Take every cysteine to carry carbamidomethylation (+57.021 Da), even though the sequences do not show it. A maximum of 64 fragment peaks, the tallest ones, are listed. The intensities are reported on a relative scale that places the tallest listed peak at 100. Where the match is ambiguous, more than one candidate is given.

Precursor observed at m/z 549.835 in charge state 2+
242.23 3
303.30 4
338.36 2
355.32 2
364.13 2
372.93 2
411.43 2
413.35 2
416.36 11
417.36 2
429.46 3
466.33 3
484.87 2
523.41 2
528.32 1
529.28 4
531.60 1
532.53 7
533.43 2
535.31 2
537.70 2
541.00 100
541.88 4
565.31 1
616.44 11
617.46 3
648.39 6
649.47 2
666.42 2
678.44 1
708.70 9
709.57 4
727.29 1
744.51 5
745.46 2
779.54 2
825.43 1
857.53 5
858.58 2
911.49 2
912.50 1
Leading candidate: QLLQSIIQR
Estimated confidence: 99%
Alternative assignments: nothing close
Formula: C48H87N15O14; Calculated mass: 1097.6557 Da; Cleavages seen: 6 of 8; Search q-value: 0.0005; Order not fixed by the main ion series: Q1-L2, Q8-R9
Matched peaks: y(2)+ = 303.30, y(3)+ = 416.36, y(4)+ = 529.28, y(5)+ = 616.44, y(6)+ = 744.51, y(7)+ = 857.53, y(7)++ = 429.46, b(2)+ = 242.23, b(3)+ = 355.32, b(4)-NH3+ = 466.33, b(7)-NH3+ = 779.54, precursor-H2O++ = 541.00, y(3)+ 13C = 417.36, y(5)+ 13C = 617.46, y(6)+ 13C = 745.46, y(7)+ 13C = 858.58

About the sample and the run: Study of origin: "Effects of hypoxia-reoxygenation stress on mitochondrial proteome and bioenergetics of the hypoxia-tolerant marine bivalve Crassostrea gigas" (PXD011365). This sample is of Magallana gigas origin. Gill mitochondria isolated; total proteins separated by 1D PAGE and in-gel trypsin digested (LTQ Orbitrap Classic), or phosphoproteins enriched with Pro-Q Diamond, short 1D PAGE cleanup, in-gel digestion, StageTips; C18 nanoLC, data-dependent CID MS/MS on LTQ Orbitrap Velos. Experimental condition: material: gill mitochondria; extract: phosphoprotein-enriched mitochondrial proteins. Proteins were digested with trypsin. Fragment masses are of low resolution, good to about 0.5 m/z.